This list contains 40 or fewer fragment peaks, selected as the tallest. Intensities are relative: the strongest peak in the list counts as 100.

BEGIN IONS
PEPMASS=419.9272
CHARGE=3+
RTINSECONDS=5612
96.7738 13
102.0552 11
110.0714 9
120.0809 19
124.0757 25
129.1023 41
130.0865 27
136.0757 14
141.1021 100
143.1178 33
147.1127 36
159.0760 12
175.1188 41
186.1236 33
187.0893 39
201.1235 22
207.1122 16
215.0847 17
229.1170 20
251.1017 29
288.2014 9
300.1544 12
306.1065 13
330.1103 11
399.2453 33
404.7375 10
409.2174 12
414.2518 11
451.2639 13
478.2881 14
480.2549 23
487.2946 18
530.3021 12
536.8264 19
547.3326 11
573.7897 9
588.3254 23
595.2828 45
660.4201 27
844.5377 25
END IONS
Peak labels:
mz,ion
147.1127,y1
547.3326,y4
660.4201,y5
844.5377,y7
487.2946,y8^2+
536.8264,y9^2+
129.1023,y1-H2O
130.0865,y1-NH3
530.3021,y4-NH3
478.2881,y8-H2O^2+
414.2518,p-NH3^3+
300.1544,internal VEA
102.0552,immonium E
120.0809,immonium F
Ranking:
- K[Carbamidomethyl]VEAIIRPFK (prob. 50%)
- [Carbamidomethyl]-KVEAIIRPFK (prob. 40%)

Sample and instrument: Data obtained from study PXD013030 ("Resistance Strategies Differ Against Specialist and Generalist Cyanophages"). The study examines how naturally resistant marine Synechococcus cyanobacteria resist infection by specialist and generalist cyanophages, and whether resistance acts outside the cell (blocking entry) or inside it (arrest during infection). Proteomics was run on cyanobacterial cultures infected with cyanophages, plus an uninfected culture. Experimental condition: organism: Synechococcus; treatment: cyanophage infection. enzyme=trypsin. Acquisition: HCD on Q Exactive.